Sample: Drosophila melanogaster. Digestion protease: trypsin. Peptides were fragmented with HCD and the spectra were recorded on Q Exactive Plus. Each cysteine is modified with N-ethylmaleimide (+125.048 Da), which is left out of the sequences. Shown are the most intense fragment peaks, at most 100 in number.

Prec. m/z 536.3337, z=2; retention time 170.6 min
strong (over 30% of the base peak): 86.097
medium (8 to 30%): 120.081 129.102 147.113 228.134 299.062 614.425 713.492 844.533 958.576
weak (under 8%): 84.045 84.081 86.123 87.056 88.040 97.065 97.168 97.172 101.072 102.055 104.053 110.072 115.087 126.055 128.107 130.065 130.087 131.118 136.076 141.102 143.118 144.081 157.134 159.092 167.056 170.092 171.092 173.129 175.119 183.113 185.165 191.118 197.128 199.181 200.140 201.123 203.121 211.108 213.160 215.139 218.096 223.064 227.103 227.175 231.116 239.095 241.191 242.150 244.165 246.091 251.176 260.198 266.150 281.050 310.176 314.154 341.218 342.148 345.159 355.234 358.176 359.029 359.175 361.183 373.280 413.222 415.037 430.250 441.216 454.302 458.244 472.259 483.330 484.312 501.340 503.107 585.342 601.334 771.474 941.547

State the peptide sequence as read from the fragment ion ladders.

The precursor ion (m/z 536.3337, charge 2+) has a neutral mass of 1070.653 Da.

y series, C-terminal residue first, counted from water plus a proton (19.018):
y1 147.113: +128.095 = K
y2 260.198: +113.085 = L/I
y3 373.280: +113.082 = L/I
y4 501.340: +128.060 = Q
y5 614.425: +113.085 = L/I
y6 713.492: +99.067 = V
y7 844.533: +131.041 = M
y8 958.576: +114.043 = N
Spacing between the final y ion and MH+: 113.08 = L/I

b-ion series, N-terminus onward, starting at 1.007 (a proton):
b2 228.134: +227.127 = a mass that would fit A + R, or L/I + N, or Q + V
b3 359.175: +131.041 = M
b4 458.244: +99.069 = V

The peptide assignment is INMVIQILK, for which the calculated mass is 1070.652 Da. The masses do not tell L from I, so that choice is not read from the ladders.

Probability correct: 0.99
Assigned peaks: 84.045 (imm. Q-NH3), 84.081 (imm. K-NH3), 86.097 (imm. L/I), 87.056 (imm. N), 101.072 (imm. Q), 104.053 (imm. M), 129.102 (y1-H2O+), 130.087 (y1-NH3+), 147.113 (y1+), 185.165 (int(VI-CO)), 199.181 (int(IL-CO)), 200.140 (a2+), 203.121 (int(MV-CO)), 211.108 (b2-NH3+), 213.160 (int(VI)), 218.096 (int(NM-CO)), 227.175 (int(IL)), 228.134 (b2+), 231.116 (int(MV)), 242.150 (int(IQ)), 246.091 (int(NM)), 251.176 (y4++), 260.198 (y2+), 341.218 (int(VIQ)), 342.148 (b3-NH3+), 345.159 (int(NMV)), 355.234 (int(IQI)), 359.175 (b3+), 373.280 (y3+), 430.250 (a4+), 441.216 (b4-NH3+), 454.302 (int(VIQI)), 458.244 (b4+), 472.259 (int(MVIQ)), 483.330 (y4-H2O+), 484.312 (y4-NH3+), 501.340 (y4+), 614.425 (y5+), 713.492 (y6+), 844.533 (y7+), 941.547 (y8-NH3+), 958.576 (y8+)